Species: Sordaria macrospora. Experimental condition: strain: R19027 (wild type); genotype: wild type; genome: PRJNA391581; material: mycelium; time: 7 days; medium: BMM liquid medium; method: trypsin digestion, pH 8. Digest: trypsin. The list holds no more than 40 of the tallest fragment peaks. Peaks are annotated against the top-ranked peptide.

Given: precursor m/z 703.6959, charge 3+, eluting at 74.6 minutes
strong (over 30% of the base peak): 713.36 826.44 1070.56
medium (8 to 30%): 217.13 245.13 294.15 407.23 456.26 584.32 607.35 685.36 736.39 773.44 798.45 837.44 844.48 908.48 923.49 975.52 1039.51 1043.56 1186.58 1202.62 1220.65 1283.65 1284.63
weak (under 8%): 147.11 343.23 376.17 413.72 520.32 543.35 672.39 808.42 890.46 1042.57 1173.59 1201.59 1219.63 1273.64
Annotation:
y1 +K 147.11
y2 +M(ox) 294.15
y3 +L 407.23
y4 +I 520.32
y5 +S 607.35
y6 +E 736.39
y7 +T 837.44
y8 +A 908.48
y9 +M 1039.51
y10 +F 1186.58
y11 +P 1283.65
b4 456.26
b5 +Q 584.32
b6 +E 713.36
b7 +L 826.44
b7^2 413.72
b8 +P 923.49
b9 +F 1070.56
y3-64 343.23
y5-64 543.35
y6-64 672.39
y7-64 773.44
y8-18 890.46
y9-64 975.52
b7-18 808.42
a6 685.36
a7 798.45
a9 1042.57
internal-PF-28 217.13
internal-PF 245.13
internal-PFM 376.17
Putative peptide: ARIDQELPFMATESILM(ox)K [confident, 99%]
Theoretical neutral mass: 2108.0646 Da | Mass error: +0.6 ppm | Protein: Adenylosuccinate lyase (SMACR_05360, A0A8S8ZNG2) | Measured neutral mass: 2108.066 Da